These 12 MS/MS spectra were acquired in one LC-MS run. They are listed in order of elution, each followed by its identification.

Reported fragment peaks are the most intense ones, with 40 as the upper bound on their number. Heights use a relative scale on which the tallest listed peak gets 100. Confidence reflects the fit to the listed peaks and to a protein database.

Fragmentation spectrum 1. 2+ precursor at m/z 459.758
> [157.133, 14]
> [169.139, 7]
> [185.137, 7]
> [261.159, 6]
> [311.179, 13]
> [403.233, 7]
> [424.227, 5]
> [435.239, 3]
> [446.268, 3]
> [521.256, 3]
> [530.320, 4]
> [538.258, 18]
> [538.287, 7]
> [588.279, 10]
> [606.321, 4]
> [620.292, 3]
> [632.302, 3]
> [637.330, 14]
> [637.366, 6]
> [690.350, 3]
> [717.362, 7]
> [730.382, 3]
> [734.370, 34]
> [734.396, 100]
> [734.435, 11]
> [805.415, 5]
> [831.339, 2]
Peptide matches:
#1 IAPVNYNK	0.99
Modified residues: none
Bonds covered: 6 of 7
Assignments:
- 261.159: y2
- 424.227: y3
- 538.258: y4
- 637.330: y5
- 734.396: y6
- 805.415: y7
- 521.256: y4-NH3
- 620.292: y5-NH3
- 717.362: y6-NH3
- 157.133: a2
- 588.279: internal-PVNYN

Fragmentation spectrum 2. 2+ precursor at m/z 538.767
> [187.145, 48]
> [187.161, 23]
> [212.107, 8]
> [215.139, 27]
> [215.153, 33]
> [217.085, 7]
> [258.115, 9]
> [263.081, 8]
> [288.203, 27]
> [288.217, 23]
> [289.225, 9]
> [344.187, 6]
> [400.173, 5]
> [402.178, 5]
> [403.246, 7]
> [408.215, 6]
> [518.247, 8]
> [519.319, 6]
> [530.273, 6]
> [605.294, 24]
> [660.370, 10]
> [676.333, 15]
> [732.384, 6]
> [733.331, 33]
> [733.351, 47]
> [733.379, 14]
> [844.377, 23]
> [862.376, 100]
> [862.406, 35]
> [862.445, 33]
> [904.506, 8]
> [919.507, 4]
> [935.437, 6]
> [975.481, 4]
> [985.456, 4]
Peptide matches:
#1 TLEGASDDLR	0.99
Modified residues: none
Bonds covered: 8 of 9
Assignments:
- 288.203: y2
- 403.246: y3
- 518.247: y4
- 605.294: y5
- 676.333: y6
- 733.351: y7
- 862.376: y8
- 975.481: y9
- 215.139: b2
- 344.187: b3
- 844.377: y8-H2O
- 187.145: a2
- 258.115: internal-EGA

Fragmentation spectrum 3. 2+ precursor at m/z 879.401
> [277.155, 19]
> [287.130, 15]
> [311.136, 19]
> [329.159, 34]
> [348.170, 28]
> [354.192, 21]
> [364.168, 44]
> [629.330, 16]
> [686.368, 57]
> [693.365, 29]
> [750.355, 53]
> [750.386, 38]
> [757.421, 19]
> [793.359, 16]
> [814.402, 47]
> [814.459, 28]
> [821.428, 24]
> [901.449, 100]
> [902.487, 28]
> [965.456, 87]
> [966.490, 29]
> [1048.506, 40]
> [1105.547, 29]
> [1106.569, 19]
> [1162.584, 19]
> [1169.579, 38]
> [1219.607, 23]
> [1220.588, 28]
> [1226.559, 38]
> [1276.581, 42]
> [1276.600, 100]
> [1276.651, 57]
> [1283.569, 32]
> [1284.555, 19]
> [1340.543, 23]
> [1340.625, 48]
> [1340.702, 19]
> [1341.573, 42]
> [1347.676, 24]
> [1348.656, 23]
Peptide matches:
#1 ATSSAGGGGFSGAGGSNM[Oxidation]LR	0.90
Modified residues: oxidation on M18
Bonds covered: 8 of 19
Assignments:
- 693.365: y6
- 750.355: y7
- 821.428: y8
- 965.456: y10
- 1169.579: y12
- 1226.559: y13
- 1283.569: y14
- 1340.625: y15
- 793.359: b10
- 686.368: y7-CH4SO
- 901.449: y10-CH4SO
- 1105.547: y12-CH4SO
- 1162.584: y13-CH4SO
- 1219.607: y14-CH4SO
- 1276.600: y15-CH4SO
- 329.159: b4-H2O
- 1284.555: y14 isotope

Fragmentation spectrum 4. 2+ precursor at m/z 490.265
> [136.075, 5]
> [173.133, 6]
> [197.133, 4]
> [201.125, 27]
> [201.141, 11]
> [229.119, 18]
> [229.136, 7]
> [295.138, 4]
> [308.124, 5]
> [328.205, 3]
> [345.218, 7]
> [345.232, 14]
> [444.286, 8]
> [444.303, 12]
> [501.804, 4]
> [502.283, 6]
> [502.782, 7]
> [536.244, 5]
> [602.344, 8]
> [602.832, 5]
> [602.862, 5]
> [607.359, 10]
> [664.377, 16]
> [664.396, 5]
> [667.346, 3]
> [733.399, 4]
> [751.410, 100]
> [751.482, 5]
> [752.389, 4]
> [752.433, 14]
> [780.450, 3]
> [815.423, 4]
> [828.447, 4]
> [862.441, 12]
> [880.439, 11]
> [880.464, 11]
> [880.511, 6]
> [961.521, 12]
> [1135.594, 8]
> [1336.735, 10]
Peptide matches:
#1 VESGYVGLR	0.99
Modified residues: none
Bonds covered: 6 of 8
Assignments:
- 345.218: y3
- 444.286: y4
- 607.359: y5
- 664.377: y6
- 751.410: y7
- 880.464: y8
- 229.119: b2
- 536.244: b5
- 328.205: y3-NH3
- 733.399: y7-H2O
- 862.441: y8-H2O
- 201.125: a2
- 308.124: internal-SGY
- 136.075: Imm-Y

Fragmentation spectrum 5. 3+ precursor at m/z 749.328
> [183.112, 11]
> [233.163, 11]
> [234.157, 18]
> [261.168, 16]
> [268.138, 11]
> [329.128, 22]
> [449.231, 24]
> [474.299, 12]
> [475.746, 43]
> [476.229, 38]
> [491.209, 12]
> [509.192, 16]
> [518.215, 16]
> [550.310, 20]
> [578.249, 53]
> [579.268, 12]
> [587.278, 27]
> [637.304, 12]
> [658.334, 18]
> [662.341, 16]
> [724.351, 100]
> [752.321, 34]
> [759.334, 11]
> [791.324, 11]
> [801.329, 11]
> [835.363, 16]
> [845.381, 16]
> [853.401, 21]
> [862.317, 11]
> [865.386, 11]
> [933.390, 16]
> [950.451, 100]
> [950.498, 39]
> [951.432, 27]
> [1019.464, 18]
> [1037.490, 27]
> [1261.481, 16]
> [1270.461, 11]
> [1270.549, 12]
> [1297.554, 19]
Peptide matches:
#1 LFDDSPTSSGDSSPESSTNSTK	0.90
Modified residues: none
Bonds covered: 9 of 21
Assignments:
- 449.231: y4
- 637.304: y6
- 724.351: y7
- 853.401: y8
- 950.451: y9
- 475.746: y9++
- 1037.490: y10
- 261.168: b2
- 491.209: b4
- 578.249: b5
- 835.363: y8-H2O
- 933.390: y9-NH3
- 1019.464: y10-H2O
- 845.381: b8-H2O
- 233.163: a2

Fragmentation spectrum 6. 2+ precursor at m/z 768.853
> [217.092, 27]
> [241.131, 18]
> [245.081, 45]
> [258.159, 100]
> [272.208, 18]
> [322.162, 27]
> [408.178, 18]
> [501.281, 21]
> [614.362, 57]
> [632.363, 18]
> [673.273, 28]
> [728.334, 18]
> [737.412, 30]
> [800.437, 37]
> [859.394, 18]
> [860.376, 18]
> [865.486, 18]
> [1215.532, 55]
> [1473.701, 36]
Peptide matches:
#1 DEYQHWIKDM[Oxidation]R	0.90
Modified residues: oxidation on M10
Bonds covered: 3 of 10
Assignments:
- 322.162: y2
- 245.081: b2
- 673.273: b5
- 1215.532: b9
- 258.159: y2-CH4SO
- 501.281: y4-CH4SO
- 614.362: y5-CH4SO
- 800.437: y6-CH4SO

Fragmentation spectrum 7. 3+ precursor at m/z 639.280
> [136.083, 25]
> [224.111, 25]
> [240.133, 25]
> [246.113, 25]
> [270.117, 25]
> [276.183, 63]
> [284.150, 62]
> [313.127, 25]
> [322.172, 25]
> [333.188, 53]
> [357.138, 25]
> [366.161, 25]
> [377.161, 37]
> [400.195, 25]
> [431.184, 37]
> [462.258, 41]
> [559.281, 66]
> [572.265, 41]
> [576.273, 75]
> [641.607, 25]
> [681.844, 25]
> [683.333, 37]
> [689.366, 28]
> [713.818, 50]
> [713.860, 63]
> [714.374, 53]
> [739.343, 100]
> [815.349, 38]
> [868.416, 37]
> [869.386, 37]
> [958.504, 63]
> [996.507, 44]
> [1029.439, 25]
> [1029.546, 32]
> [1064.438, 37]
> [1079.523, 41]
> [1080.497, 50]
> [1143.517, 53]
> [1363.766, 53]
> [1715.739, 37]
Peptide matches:
#1 [Acetyl]-ASSSDPWM[Oxidation]KEYNEASR	0.90
Modified residues: acetylation on the N-terminus and oxidation on M8
Bonds covered: 7 of 15
Assignments:
- 333.188: y3
- 576.273: y5
- 739.343: y6
- 996.507: y8
- 1143.517: y9
- 572.265: y9++
- 713.818: y11++
- 1715.739: y14
- 1079.523: y9-CH4SO
- 270.117: b3-H2O
- 357.138: b4-H2O
- 431.184: internal-PWM[Oxidation]

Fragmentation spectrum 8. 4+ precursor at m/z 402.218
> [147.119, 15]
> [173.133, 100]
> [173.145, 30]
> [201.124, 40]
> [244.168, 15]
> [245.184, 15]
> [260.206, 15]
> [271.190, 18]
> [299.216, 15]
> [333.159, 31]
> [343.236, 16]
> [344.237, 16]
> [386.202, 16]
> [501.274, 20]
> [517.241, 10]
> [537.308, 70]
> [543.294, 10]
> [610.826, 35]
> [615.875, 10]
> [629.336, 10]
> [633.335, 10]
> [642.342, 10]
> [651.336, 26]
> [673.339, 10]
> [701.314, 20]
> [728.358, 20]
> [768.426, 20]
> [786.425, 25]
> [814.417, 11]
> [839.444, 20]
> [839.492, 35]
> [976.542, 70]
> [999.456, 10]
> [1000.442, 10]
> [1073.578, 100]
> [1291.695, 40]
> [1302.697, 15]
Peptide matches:
#1 SLNAFPHAEEHLLK	0.99
Modified residues: none
Bonds covered: 8 of 13
Assignments:
- 260.206: y2
- 768.426: y6
- 839.444: y7
- 976.542: y8
- 1073.578: y9
- 537.308: y9++
- 610.826: y10++
- 1291.695: y11
- 201.124: b2
- 386.202: b4
- 173.133: a2
- 333.159: internal-NAF

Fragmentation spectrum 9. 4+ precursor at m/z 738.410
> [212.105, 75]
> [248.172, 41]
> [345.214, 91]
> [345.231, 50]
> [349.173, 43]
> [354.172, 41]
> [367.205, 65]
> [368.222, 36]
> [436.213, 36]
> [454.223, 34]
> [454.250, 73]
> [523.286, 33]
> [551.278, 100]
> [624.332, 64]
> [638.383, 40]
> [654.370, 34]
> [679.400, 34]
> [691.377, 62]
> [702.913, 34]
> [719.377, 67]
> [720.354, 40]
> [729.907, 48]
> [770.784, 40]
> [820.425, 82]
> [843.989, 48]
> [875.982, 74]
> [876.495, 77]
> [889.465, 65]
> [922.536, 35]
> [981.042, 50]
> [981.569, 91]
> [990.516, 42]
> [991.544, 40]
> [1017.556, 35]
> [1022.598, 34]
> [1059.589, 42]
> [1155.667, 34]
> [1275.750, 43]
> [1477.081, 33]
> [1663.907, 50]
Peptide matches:
#1 VAPNIEPPATPLSLM[Oxidation]QPRPPTPATIPTK	0.90
Modified residues: oxidation on M15
Bonds covered: 8 of 27
Assignments:
- 345.214: y3
- 1022.598: y10
- 1275.750: y12
- 638.383: y12++
- 1663.907: y15
- 875.982: y16++
- 981.042: y18++
- 654.370: y18+++
- 624.332: b6
- 889.465: b9
- 990.516: b10
- 454.250: y9-H2O++
- 843.989: y16-CH4SO++
- 1155.667: y22-NH3++
- 551.278: internal-PNIEP
- 876.495: y16++ isotope

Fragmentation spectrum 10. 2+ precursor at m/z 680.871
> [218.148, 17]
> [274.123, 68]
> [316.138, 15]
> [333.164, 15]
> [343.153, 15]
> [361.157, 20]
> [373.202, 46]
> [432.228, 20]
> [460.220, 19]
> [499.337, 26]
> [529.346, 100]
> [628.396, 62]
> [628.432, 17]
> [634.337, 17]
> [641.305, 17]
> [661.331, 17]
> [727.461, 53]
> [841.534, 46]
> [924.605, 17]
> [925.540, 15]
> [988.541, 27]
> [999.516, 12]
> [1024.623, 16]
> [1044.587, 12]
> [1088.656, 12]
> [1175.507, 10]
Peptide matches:
#1 SWVM[Oxidation]NVVPTIAK	0.99
Modified residues: oxidation on M4
Bonds covered: 7 of 11
Assignments:
- 218.148: y2
- 529.346: y5
- 628.396: y6
- 727.461: y7
- 841.534: y8
- 988.541: y9
- 274.123: b2
- 460.220: internal-VM[Oxidation]NV

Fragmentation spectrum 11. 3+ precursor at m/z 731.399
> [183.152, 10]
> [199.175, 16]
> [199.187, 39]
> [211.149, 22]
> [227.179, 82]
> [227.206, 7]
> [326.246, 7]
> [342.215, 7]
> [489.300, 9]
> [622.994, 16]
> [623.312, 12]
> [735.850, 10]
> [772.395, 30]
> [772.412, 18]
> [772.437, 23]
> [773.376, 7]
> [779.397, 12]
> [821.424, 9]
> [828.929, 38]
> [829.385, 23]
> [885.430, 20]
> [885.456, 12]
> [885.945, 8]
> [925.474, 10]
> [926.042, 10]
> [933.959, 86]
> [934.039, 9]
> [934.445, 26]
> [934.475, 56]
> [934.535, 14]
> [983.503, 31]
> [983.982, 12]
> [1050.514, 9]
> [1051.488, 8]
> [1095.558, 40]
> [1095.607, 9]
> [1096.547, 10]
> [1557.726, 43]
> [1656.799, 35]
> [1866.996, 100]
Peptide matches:
#1 LLVPLVSTYRYDGPEVNTR	0.90
Modified residues: none
Bonds covered: 9 of 18
Assignments:
- 489.300: y4
- 772.395: y7
- 1050.514: y9
- 735.850: y12++
- 1557.726: y13
- 779.397: y13++
- 1656.799: y14
- 828.929: y14++
- 885.456: y15++
- 1866.996: y16
- 933.959: y16++
- 622.994: y16+++
- 983.503: y17++
- 227.179: b2
- 326.246: b3
- 925.474: y16-NH3++
- 199.175: a2
- 183.152: internal-PL-CO
- 211.149: internal-PL
- 885.945: y15++ isotope
- 934.445: y16++ isotope
- 934.475: y16++ isotope

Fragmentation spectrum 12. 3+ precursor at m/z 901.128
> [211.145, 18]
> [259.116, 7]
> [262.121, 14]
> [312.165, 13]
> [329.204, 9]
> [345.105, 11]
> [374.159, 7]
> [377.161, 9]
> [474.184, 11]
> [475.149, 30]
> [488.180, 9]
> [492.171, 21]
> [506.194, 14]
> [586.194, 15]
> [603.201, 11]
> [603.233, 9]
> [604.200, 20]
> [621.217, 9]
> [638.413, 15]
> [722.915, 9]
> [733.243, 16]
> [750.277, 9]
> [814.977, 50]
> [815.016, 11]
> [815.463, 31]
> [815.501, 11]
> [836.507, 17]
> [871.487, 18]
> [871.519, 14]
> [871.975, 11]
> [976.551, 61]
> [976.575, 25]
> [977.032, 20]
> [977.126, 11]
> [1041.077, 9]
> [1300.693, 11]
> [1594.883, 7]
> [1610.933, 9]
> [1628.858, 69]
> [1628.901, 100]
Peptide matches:
#1 [Acetyl]-SFNDDEPIIPSPNSGPRPTPIVPGR	0.90
Modified residues: acetylation on the N-terminus
Bonds covered: 9 of 24
Assignments:
- 329.204: y3
- 638.413: y6
- 836.507: y8
- 722.915: y14++
- 1628.901: y16
- 814.977: y16++
- 871.487: y17++
- 976.551: y19++
- 1041.077: y20++
- 506.194: b4
- 621.217: b5
- 750.277: b6
- 312.165: y3-NH3
- 1610.933: y16-H2O
- 259.116: b2-H2O
- 488.180: b4-H2O
- 603.201: b5-H2O
- 604.200: b5-NH3
- 733.243: b6-NH3
- 211.145: internal-PI
- 262.121: internal-FN
- 345.105: internal-NDD
- 492.171: internal-FNDD
- 871.975: y17++ isotope

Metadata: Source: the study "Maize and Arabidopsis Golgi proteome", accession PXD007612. Species in the dataset: Arabidopsis thaliana and Zea mays. Proteins were subjected to digestion with trypsin. Data were collected on TripleTOF 5600.